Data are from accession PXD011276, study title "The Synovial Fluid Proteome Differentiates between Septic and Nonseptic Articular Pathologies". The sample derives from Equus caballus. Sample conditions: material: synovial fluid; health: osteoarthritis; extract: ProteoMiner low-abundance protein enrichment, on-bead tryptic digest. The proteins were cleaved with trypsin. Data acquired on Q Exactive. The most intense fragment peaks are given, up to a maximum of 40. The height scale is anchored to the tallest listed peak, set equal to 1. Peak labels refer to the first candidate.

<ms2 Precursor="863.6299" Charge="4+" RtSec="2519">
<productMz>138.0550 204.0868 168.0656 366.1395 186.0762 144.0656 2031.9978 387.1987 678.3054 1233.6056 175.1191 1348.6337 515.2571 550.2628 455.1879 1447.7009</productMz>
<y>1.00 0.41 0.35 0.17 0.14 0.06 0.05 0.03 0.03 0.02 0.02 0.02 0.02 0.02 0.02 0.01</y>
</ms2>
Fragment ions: none made
Putative peptide: unknown
Measured neutral mass: 3450.490 Da